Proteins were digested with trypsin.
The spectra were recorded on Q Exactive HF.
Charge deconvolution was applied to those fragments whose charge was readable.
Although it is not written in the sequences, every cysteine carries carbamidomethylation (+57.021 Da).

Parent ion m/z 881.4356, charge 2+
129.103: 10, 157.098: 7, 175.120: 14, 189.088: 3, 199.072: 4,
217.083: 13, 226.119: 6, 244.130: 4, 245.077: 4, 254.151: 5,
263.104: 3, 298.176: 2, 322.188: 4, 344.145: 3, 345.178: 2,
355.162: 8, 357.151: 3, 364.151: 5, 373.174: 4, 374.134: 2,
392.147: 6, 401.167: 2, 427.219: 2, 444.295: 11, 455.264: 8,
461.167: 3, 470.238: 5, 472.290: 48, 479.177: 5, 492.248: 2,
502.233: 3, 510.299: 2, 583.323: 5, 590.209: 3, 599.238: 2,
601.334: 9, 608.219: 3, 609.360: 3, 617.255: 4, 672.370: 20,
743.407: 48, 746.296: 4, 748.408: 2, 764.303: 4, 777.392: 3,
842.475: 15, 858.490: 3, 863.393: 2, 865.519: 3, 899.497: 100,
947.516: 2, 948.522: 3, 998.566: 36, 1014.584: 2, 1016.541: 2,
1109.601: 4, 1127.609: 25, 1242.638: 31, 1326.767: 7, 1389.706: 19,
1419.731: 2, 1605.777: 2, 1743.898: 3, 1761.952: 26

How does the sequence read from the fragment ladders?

The precursor sits at m/z 881.4356 with charge 2+, so the neutral mass is 1760.857 Da.

Reading from the C-terminal end, the y series starts at water plus a proton (19.018):
y1 175.120: +156.102 = R
y 472.290: +297.170 = an unresolved gap
y 601.334: +129.044 = E
y 672.370: +71.036 = A
y 743.407: +71.037 = A
y 842.475: +99.068 = V
y 899.497: +57.022 = G
y 998.566: +99.069 = V
y 1127.609: +129.043 = E
y 1242.638: +115.029 = D
y 1389.706: +147.068 = F
y 1605.777: +216.071 = a gap (could be D + T, or E + S, in either order)
MH+ minus the last y ion: 156.09 = a gap (could be R, or G + V, in either order)

b ions, from the N-terminus, starting at a proton (1.007):
b 157.098: +156.091 = a gap (could be R, or G + V, in either order)
b 244.130: +87.032 = S
b 373.174: +129.044 = E

These singly charged ions give only part of the sequence: [156.091]SEFDEVGVAAE[297.170]R.

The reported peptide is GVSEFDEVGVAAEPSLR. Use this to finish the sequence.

Gap 156.091 -> GV (156.090)
Gap 297.170 -> PSL (297.169)
Total: 1760.858 Da calculated, 1760.857 Da from the precursor.

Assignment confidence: 99%
Peak labels: a2 = 129.103, b2 = 157.098, y1 = 175.120, SE-CO internal = 189.088, SE-H2O internal = 199.072, SE internal = 217.083, b3-H2O = 226.119, b3 = 244.130, DE internal = 245.077, FD internal = 263.104, PSL internal = 298.176, DEV internal = 344.145, a4 = 345.178, b4-H2O = 355.162, SEF internal = 364.151, b4 = 373.174, EFD-H2O internal = 374.134, EFD internal = 392.147, DEVG internal = 401.167, EPSL internal = 427.219, y4-NH3 = 455.264, y4 = 472.290, SEFD internal = 479.177, b5-H2O = 502.233, y5-H2O = 583.323, y5 = 601.334, b6-H2O = 617.255, y6 = 672.370, y7 = 743.407, b7-H2O = 746.296, y8 = 842.475, y9 = 899.497, y10 = 998.566, y11-H2O = 1109.601, y11 = 1127.609, y12 = 1242.638, y13 = 1389.706, y15 = 1605.777